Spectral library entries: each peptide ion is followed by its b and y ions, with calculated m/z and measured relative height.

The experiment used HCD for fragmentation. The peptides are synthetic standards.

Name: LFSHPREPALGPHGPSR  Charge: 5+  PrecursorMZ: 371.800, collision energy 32
175.119 14.0% <y1>;
180.106 3.0% <y3^2+>;
208.616 1.0% <y4^2+>;
262.151 7.0% <y2>;
277.146 29.0% <y5^2+>;
325.672 16.0% <y6^2+>;
354.183 17.0% <y7^2+>;
359.204 23.0% <y3>;
410.725 10.0% <y8^2+>;
416.225 100.0% <y4>;
425.230 2.0% <y12^3+>;
434.227 3.0% <b7^2+>;
446.243 3.0% <y9^2+>;
457.581 65.0% <y13^3+>;
482.754 2.0% <b8^2+>;
494.770 5.0% <y10^2+>;
503.267 14.0% <y14^3+>;
518.272 7.0% <b9^2+>;
532.278 19.0% <y15^3+>;
553.284 37.0% <y5>;
650.337 14.0% <y6>;
685.868 32.0% <y13^2+>;
707.358 18.0% <y7>;
820.442 4.0% <y8>;
988.532 3.0% <y10>

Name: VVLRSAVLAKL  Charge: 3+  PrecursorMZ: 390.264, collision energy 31
132.102 29.0% <y1>;
199.144 33.0% <b2>;
260.197 100.0% <y2>;
313.703 4.0% <b6^2+>;
331.234 35.0% <y3>;
429.282 36.0% <y8^2+>;
444.318 23.0% <y4>;
485.824 78.0% <y9^2+>;
535.358 49.0% <y10^2+>;
543.386 5.0% <y5>;
555.361 7.0% <b5>;
626.398 70.0% <b6>;
725.467 16.0% <b7>;
838.551 6.0% <b8>

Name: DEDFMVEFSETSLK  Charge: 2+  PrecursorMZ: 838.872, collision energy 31
147.113 15.0% <y1>;
245.077 41.0% <b2>;
260.197 4.0% <y2>;
347.229 14.0% <y3>;
360.104 100.0% <b3>;
448.277 17.0% <y4>;
507.172 24.0% <b4>;
577.319 10.0% <y5>;
638.213 11.0% <b5>;
664.351 23.0% <y6>;
737.281 7.0% <b6>;
811.420 35.0% <y7>;
940.462 66.0% <y8>;
1039.531 70.0% <y9>;
1170.571 38.0% <y10>;
1317.640 11.0% <y11>;
1432.667 8.0% <y12>

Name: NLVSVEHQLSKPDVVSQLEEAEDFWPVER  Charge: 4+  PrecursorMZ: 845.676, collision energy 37
175.119 25.0% <y1>;
228.134 28.0% <b2>;
250.645 8.0% <y4^2+>;
304.162 7.0% <y2>;
327.203 16.0% <b3>;
343.685 2.0% <y5^2+>;
403.230 7.0% <y3>;
414.235 3.0% <b4>;
483.256 15.0% <b13^3+>;
500.283 100.0% <y4>;
642.346 2.0% <b6>;
686.362 42.0% <y5>;
724.381 3.0% <b13^2+>;
768.401 2.0% <b21^3+>;
773.915 2.0% <b14^2+>;
779.405 4.0% <b7>;
823.449 4.0% <b15^2+>;
833.430 31.0% <y6>;
866.965 2.0% <b16^2+>;
907.463 9.0% <b8>;
930.994 7.0% <b17^2+>;
948.457 25.0% <y7>;
987.536 3.0% <b18^2+>;
1020.547 13.0% <b9>;
1052.058 2.0% <b19^2+>;
1077.500 18.0% <y8>;
1107.579 9.0% <b10>;
1116.579 2.0% <b20^2+>;
1148.537 10.0% <y9>;
1235.674 5.0% <b11>;
1274.132 1.0% <b23^2+>;
1277.580 7.0% <y10>;
1406.622 4.0% <y11>;
1447.754 2.0% <b13>;
1546.822 1.0% <b14>;
1645.891 1.0% <b15>

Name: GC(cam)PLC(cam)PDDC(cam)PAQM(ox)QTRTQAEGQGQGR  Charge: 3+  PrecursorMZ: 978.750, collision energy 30
218.059 24.0% <b2>;
315.112 9.0% <b3>;
417.220 1.0% <y4>;
428.196 18.0% <b4>;
588.227 19.0% <b5>;
594.297 2.0% <y11^2+>;
602.300 8.0% <y6>;
644.821 2.0% <y12^2+>;
708.851 2.0% <y13^2+>;
731.343 1.0% <y7>;
782.368 4.0% <y14^2+>;
802.380 2.0% <y8>;
846.398 3.0% <y15^2+>;
881.916 1.0% <y16^2+>;
930.439 18.0% <y9>;
1010.458 25.0% <y18^2+>;
1067.971 13.0% <y19^2+>;
1125.485 4.0% <y20^2+>;
1166.974 3.0% <b20^2+>;
1174.011 100.0% <y21^2+>;
1254.026 24.0% <y22^2+>;
1310.568 3.0% <y23^2+>;
1359.095 12.0% <y24^2+>

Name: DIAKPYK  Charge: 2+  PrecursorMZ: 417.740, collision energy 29
147.113 19.0% <y1>;
229.118 26.0% <b2>;
300.155 2.0% <b3>;
303.684 2.0% <y5^2+>;
310.176 7.0% <y2>;
360.226 16.0% <y6^2+>;
407.229 90.0% <y3>;
535.324 17.0% <y4>;
606.361 100.0% <y5>;
688.366 3.0% <b6>

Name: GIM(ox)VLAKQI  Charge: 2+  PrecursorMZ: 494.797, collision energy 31
132.102 22.0% <y1>;
171.113 43.0% <b2>;
260.160 25.0% <y2>;
318.148 100.0% <b3>;
388.255 35.0% <y3>;
409.744 11.0% <y7^2+>;
417.217 21.0% <b4>;
429.249 5.0% <b8^2+>;
459.293 38.0% <y4>;
530.301 13.0% <b5>;
572.377 38.0% <y5>;
601.338 12.0% <b6>;
671.445 28.0% <y6>;
818.480 29.0% <y7>;
857.491 8.0% <b8>

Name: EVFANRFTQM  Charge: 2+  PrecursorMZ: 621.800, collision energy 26
150.058 18.0% <y1>;
229.118 35.0% <b2>;
278.117 18.0% <y2>;
359.188 7.0% <b6^2+>;
376.187 18.0% <b3>;
379.165 6.0% <y3>;
483.246 4.0% <b8^2+>;
507.745 15.0% <y8^2+>;
547.275 5.0% <b9^2+>;
682.334 9.0% <y5>;
717.368 10.0% <b6>;
796.377 29.0% <y6>;
864.436 11.0% <b7>;
867.414 44.0% <y7>;
965.484 30.0% <b8>;
1014.483 100.0% <y8>;
1093.542 12.0% <b9>

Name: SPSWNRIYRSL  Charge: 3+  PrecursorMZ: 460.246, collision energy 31
132.102 3.0% <y1>;
185.092 8.0% <b2>;
219.134 1.0% <y2>;
375.235 2.0% <y3>;
404.245 1.0% <y6^2+>;
461.267 8.0% <y7^2+>;
538.298 4.0% <y4>;
554.307 25.0% <y8^2+>;
580.802 1.0% <b9^2+>;
597.823 100.0% <y9^2+>;
646.349 19.0% <y10^2+>;
651.382 3.0% <y5>

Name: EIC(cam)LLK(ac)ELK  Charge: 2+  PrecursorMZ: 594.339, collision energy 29
147.113 21.0% <y1>;
243.134 8.0% <b2>;
260.197 15.0% <y2>;
389.239 17.0% <y3>;
403.165 9.0% <b3>;
473.276 39.0% <y7^2+>;
516.249 3.0% <b4>;
559.345 70.0% <y4>;
672.429 100.0% <y5>;
785.513 54.0% <y6>;
945.544 92.0% <y7>

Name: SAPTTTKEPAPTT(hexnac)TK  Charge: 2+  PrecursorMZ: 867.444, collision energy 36
147.113 23.0% <y1>;
159.076 8.0% <b2>;
248.160 40.0% <y2>;
256.129 5.0% <b3>;
357.177 7.0% <b4>;
588.311 6.0% <y9^2+>;
591.804 6.0% <b12^2+>;
687.367 100.0% <b7>;
816.410 70.0% <b8>;
984.500 51.0% <b10>;
1175.615 9.0% <y9>

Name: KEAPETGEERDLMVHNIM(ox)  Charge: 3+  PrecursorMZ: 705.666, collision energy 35
166.053 100.0% <y1>;
258.145 25.6% <b2>;
279.137 51.2% <y2>;
329.182 55.8% <b3>;
393.180 20.9% <y3>;
530.239 39.6% <y4>;
555.277 4.7% <b5>;
621.784 9.3% <b11^2+>;
629.308 14.0% <y5>;
637.305 4.7% <y10^2+>;
678.326 9.3% <b12^2+>;
730.337 2.3% <y12^2+>;
743.846 37.2% <b13^2+>;
760.348 2.3% <y6>;
780.861 9.3% <y13^2+>;
793.380 65.1% <b14^2+>;
842.389 4.7% <b8>;
845.382 2.3% <y14^2+>;
861.909 23.3% <b15^2+>;
873.432 2.3% <y7>;
893.909 18.6% <y15^2+>;
918.931 7.0% <b16^2+>;
929.427 11.6% <y16^2+>;
993.948 7.0% <y17^2+>;
1459.667 2.3% <y12>

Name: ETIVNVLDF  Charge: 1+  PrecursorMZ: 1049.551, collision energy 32
166.086 10.2% <y1>;
231.098 50.8% <b2>;
281.113 16.9% <y2>;
344.182 100.0% <b3>;
394.197 16.9% <y3>;
443.250 49.1% <b4>;
557.293 55.9% <b5>;
656.361 66.1% <b6>

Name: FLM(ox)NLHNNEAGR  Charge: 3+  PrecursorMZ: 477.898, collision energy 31
175.119 5.0% <y1>;
232.140 6.0% <y2>;
261.160 14.0% <b2>;
303.178 18.0% <y3>;
399.186 31.0% <y7^2+>;
408.195 2.0% <b3>;
432.220 8.0% <y4>;
455.728 12.0% <y8^2+>;
512.750 20.0% <y9^2+>;
546.263 21.0% <y5>;
586.267 100.0% <y10^2+>;
642.809 48.0% <y11^2+>;
660.306 43.0% <y6>;
797.365 37.0% <y7>;
910.449 7.0% <y8>;
1024.492 7.0% <y9>